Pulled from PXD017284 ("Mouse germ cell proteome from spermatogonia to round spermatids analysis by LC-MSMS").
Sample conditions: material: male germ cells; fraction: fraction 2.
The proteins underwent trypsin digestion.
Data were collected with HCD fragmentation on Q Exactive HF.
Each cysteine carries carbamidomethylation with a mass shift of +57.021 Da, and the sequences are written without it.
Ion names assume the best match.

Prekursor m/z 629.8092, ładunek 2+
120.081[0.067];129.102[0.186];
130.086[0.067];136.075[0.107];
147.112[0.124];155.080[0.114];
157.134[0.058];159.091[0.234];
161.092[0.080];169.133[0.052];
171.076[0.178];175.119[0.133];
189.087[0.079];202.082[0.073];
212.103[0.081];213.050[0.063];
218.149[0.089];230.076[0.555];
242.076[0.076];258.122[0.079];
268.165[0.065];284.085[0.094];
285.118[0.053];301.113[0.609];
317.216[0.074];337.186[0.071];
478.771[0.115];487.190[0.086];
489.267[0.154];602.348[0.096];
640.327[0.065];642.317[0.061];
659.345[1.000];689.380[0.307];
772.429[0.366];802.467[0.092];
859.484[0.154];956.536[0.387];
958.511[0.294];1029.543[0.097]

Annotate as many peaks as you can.
| m/z | ion |
|---|---|
| 175.119 | y1 +R |
| 659.345 | y6 |
| 772.429 | y7 +L |
| 958.511 | y8 +W |
| 1029.543 | y9 +A |
| 230.076 | b2 +ND |
| 301.113 | b3 +A |
| 487.190 | b4 +W |
| 642.317 | y6-NH3 |
| 213.050 | b2-NH3 |
| 284.085 | b3-NH3 |
| 202.082 | a2 |
| 258.122 | int AW |
| 159.091 | immonium W |

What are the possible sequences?
NDAWLPSQATR
Confidence: 0.99
Likely co-fragmented peptide: STNPGISIGDVAK (2+, m/z 629.83): y1 147.112, b2 189.087, y2 218.149, y3 317.216, y5 489.267, y6 602.348, y7 689.380, y8 802.467, y9 859.484, y10 956.536